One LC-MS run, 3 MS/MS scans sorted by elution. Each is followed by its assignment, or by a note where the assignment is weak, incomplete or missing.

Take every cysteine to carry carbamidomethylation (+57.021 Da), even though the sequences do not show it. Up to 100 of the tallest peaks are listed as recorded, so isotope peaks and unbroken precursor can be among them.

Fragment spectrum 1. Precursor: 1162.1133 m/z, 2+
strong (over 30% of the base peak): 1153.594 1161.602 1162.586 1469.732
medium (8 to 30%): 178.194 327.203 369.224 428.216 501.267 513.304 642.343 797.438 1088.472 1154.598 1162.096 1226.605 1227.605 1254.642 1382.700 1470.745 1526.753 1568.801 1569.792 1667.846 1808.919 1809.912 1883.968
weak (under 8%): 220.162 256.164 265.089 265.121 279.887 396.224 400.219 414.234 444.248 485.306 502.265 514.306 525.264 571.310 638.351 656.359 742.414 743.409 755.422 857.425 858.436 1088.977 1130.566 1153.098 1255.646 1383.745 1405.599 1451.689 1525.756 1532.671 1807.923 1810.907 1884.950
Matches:
- LAAAISEVVSQTPASTTQAGAPPR [strong]
Marked peaks: 256.16 b3; 327.20 b4; 369.22 y3; 414.23 int(VVSQ); 638.35 b7-H2O; 656.36 b7; 755.42 b8; 1153.59 y12; 1154.60 y12 isotope; 1254.64 y13; 1255.65 y13 isotope; 1382.70 y14; 1469.73 y15; 1470.75 y15 isotope; 1568.80 y16; 1569.79 y16 isotope; 1809.91 b19-NH3; 1810.91 b19-NH3 isotope; 1883.97 b20

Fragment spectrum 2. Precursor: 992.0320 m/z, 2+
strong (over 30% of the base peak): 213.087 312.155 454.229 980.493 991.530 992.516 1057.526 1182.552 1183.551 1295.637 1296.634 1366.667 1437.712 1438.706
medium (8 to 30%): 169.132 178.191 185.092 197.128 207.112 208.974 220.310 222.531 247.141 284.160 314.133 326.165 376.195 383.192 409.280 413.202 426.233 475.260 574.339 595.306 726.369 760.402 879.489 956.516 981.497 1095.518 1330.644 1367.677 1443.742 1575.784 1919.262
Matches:
- VPVIMLSSVPDLHGYIDK [strong]
Marked peaks: 169.13 a2; 197.13 b2; 409.28 b4; 595.31 y5; 1057.53 y9; 1443.74 y13
Likely also present: AYPDVAALSDGYWVVSNR (2+), giving 376.20 y3; 475.26 y4; 760.40 y6; 980.49 y8; 1095.52 y9; 1182.55 y10; 1295.64 y11; 1366.67 y12; 1437.71 y13

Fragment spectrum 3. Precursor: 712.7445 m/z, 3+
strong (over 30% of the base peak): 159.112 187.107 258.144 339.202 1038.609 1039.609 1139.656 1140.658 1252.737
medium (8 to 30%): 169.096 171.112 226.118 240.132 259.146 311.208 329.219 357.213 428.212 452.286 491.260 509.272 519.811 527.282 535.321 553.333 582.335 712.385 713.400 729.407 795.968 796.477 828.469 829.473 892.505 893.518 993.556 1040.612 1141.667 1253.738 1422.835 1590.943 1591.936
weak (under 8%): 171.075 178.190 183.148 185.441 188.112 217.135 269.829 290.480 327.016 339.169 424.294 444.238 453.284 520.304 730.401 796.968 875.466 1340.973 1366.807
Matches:
- QLPILAVKCTLADIWPLGK [weak]
Marked peaks: 159.11 y3 2+; 187.11 y2-NH3; 188.11 y2-NH3 isotope; 311.21 a3; 339.20 b3; 424.29 a4; 452.29 b4; 828.47 y7; 829.47 y7 isotope

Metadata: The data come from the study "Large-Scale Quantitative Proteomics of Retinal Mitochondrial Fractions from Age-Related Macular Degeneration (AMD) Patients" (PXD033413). The specimen is from Homo sapiens. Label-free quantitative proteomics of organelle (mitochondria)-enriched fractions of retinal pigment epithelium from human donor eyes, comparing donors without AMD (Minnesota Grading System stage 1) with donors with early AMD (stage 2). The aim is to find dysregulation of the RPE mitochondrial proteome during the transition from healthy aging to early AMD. Sample details: material: retinal pigment epithelium, organelle-enriched fraction; clinical group: early AMD (Minnesota Grading System stage 2). Proteolytic enzyme: trypsin. Run on Orbitrap Fusion Lumos.